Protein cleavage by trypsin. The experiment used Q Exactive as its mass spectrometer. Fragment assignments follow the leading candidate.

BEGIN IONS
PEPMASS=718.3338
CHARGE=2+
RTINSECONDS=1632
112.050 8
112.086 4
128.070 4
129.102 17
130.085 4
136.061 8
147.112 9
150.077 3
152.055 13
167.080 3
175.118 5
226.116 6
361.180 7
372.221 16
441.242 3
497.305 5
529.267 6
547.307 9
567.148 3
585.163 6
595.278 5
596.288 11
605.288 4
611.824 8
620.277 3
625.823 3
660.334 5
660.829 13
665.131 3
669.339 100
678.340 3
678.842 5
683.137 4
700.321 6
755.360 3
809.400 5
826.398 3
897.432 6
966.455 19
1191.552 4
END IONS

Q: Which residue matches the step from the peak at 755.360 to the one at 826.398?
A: The residue matching the gap of 71.038 is alanine (A), residue mass 71.037.

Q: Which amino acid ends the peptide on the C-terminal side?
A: K = lysine.

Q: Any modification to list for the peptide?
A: Modified: yes (phosphorylation on S9).

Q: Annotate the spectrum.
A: y1 +K (147.112), y3 +PQ (372.221), y10++ (596.288), b4 (529.267), b6 +PE (755.360), b7 +A (826.398), b8 +A (897.432), y1-H2O (129.102), y1-NH3 (130.085), y4-H3PO4 (441.242), y8-H3PO4 (809.400), y10-H3PO4++ (547.307), y11-H3PO4++ (611.824), b9-H3PO4 (966.455), b11-H3PO4 (1191.552), precursor-H3PO4++ (669.339), PQ internal (226.116), imm. R-NH3 (112.086)

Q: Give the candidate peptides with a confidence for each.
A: DEKRPEAAS(+79.97)PQK
Confidence: 99%